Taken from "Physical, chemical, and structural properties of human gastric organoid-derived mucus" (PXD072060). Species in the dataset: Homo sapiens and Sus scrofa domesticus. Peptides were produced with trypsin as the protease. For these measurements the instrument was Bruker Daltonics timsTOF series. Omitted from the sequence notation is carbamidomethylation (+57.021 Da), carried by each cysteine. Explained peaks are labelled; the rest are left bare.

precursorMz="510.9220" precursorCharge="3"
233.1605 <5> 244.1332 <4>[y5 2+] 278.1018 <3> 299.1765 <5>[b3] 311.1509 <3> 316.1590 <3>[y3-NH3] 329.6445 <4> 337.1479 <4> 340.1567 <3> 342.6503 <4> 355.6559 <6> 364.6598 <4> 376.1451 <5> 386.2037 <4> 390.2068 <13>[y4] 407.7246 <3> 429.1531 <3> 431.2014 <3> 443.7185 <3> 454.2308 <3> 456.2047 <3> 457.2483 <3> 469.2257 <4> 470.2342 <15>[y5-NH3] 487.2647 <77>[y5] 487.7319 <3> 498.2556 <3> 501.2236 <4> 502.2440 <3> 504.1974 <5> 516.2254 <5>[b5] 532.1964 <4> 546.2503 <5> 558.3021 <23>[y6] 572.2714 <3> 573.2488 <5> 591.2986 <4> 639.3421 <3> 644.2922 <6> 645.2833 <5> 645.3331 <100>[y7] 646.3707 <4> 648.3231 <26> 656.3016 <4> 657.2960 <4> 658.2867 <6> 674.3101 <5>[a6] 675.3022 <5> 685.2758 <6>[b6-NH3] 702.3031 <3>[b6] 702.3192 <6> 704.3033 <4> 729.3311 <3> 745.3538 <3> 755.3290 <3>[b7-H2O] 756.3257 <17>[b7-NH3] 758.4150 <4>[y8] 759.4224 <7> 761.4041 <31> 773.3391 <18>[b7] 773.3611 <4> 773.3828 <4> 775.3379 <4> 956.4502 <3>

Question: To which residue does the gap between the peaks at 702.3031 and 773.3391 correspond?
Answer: The spacing comes out at 71.0360. That corresponds to alanine (A), residue mass 71.0371.

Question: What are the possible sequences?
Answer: QLGCGWAISAPGSAR
Match confidence: 99%